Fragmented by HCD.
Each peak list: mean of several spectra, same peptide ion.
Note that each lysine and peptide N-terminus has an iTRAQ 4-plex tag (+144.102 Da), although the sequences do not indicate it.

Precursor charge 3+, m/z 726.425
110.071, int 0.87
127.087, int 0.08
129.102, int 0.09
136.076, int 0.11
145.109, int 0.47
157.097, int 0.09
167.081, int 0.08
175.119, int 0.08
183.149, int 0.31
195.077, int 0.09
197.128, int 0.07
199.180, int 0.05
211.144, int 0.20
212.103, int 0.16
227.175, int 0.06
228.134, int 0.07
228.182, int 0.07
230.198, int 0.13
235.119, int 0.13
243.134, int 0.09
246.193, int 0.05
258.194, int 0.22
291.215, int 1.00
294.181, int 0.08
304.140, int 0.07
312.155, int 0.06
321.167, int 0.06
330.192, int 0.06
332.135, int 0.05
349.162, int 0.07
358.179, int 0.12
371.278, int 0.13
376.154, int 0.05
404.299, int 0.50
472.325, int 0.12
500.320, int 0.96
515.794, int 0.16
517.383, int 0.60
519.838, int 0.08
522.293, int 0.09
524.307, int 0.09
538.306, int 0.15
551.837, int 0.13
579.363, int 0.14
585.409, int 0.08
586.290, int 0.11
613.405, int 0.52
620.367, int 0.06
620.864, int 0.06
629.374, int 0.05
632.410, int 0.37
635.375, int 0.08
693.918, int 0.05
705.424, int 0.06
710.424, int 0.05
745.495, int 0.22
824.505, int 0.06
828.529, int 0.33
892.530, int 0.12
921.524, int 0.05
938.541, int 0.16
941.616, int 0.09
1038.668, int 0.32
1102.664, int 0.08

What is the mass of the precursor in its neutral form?
In daltons, 2176.253, from (m/z − 1.00728) × 3.

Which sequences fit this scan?
ILEINPNHPIM[+15.9949]IDLLK, near certain

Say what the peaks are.
m/z 110.071: Imm-H
m/z 145.109: tag ion
m/z 183.149: internal-PI-CO
m/z 199.180: internal-LL-CO
m/z 211.144: internal-PI
m/z 212.103: internal-NP
m/z 227.175: internal-LL
m/z 228.134: internal-IN
m/z 230.198: a1
m/z 235.119: internal-HP
m/z 243.134: internal-LE
m/z 258.194: b1
m/z 291.215: y1
m/z 349.162: internal-PNH
m/z 358.179: internal-PIM[+15.9949]
m/z 371.278: b2
m/z 376.154: internal-M[+15.9949]ID
m/z 404.299: y2
m/z 472.325: a3
m/z 500.320: b3
m/z 517.383: y3
m/z 519.838: y8-CH4SO++
m/z 538.306: b8++
m/z 551.837: y8++
m/z 585.409: a4
m/z 586.290: internal-PIM[+15.9949]ID
m/z 613.405: b4
m/z 620.367: y9++
m/z 620.864: y9++ iso1
m/z 632.410: y4
m/z 710.424: b5-NH3
m/z 745.495: y5
m/z 824.505: b6
m/z 828.529: y6-CH4SO
m/z 892.530: y6
m/z 921.524: b7-NH3
m/z 938.541: b7
m/z 941.616: y7-CH4SO
m/z 1038.668: y8-CH4SO
m/z 1102.664: y8

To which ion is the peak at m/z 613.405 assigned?
The ion at m/z 613.405 is b4, corresponding to the first 4 residues (ILEI), charge 1+.